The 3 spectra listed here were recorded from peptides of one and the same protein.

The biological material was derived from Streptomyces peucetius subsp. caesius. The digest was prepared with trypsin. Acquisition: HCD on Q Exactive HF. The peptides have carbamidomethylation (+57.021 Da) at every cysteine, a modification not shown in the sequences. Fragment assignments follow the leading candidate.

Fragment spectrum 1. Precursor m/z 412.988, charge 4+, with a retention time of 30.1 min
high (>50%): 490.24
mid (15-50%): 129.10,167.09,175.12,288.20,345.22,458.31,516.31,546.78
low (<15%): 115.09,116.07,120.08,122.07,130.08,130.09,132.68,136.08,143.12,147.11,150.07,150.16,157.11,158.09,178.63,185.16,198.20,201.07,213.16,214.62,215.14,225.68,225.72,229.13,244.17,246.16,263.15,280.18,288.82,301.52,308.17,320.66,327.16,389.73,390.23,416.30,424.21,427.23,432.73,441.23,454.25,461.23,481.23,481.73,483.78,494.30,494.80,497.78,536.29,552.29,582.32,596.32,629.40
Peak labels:
y1	175.12
y2	246.16
y3	345.22
y4	458.31
b7²⁺	432.73
b7³⁺	288.82
b8²⁺	490.24
b8³⁺	327.16
b9²⁺	546.78
b10²⁺	596.32
y1-H2O	157.11
y1-NH3	158.09
y2-NH3	229.13
b3-NH3	390.23
b7-NH3²⁺	424.21
b8-H2O²⁺	481.23
b8-NH3²⁺	481.73
int LV-CO	185.16
int LV	213.16
Candidates:
  RLHERGDDLVLVAR - 99%

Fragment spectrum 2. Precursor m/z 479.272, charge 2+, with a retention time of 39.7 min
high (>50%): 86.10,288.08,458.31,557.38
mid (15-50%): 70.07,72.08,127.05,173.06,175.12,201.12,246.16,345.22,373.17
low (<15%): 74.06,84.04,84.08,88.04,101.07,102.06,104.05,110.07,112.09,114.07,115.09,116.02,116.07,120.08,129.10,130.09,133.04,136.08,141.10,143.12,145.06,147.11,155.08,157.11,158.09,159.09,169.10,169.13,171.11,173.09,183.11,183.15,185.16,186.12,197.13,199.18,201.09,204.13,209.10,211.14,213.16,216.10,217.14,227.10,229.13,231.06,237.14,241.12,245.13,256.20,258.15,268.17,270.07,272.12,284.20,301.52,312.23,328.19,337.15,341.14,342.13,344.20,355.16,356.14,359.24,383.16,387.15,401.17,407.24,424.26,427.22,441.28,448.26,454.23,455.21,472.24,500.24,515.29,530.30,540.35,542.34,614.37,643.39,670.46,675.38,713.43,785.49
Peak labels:
y1	175.12
y2	246.16
y3	345.22
y4	458.31
y5	557.38
y6	670.46
y7	785.49
b2	173.06
b3	288.08
b4	401.17
b5	500.24
y1-H2O	157.11
y1-NH3	158.09
y2-NH3	229.13
y4-NH3	441.28
y5-NH3	540.35
b3-H2O	270.07
b4-H2O	383.16
a2	145.06
a4	373.17
a5	472.24
int VA-CO	143.12
int VA	171.11
int LV-CO	185.16
int LV	213.16
int DD	231.06
int LVA	284.20
int VLV	312.23
immonium V	72.08
immonium L/I	86.10
immonium D	88.04
immonium R-NH3	112.09
Candidates:
  GDDLVLVAR - 99%
Probably mixed in: MLVVPGSVR (2+), giving b2 245.13, b3 344.20, y5 515.29, y6 614.37, y7 713.43

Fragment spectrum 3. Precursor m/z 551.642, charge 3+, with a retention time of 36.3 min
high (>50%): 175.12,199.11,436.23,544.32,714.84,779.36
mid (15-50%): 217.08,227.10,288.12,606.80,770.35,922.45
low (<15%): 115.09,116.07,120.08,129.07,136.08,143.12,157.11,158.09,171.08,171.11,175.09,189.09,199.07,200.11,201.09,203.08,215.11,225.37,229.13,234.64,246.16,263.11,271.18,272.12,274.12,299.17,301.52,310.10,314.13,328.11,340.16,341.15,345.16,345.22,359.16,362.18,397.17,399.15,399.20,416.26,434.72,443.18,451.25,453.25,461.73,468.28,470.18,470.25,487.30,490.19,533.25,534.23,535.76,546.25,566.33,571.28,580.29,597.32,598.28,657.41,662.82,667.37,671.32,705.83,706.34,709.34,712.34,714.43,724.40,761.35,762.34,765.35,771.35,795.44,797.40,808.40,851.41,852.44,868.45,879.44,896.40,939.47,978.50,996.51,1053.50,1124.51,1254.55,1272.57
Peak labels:
y1	175.12
y2	246.16
y3	345.22
y4	416.26
y5	487.30
y6	544.32
y7	657.41
y8	714.43
b3	340.16
b4	453.25
b5	566.33
b6	667.37
b7	724.40
b8	795.44
b10²⁺	470.25
b11	996.51
y1-H2O	157.11
y1-NH3	158.09
y2-NH3	229.13
b11-H2O	978.50
Candidates:
  TTHLITGAGSGIGAAVAR - 99%

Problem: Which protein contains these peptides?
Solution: SDR family oxidoreductase (OGH68_25935, A0ABY6IEG0).

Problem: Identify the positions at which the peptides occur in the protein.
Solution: TTHLITGAGSGIGAAVAR (2-19), RLHERGDDLVLVAR (20-33), GDDLVLVAR (25-33).

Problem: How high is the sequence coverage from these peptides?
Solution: They account for 32 of the protein's 229 residues (14%).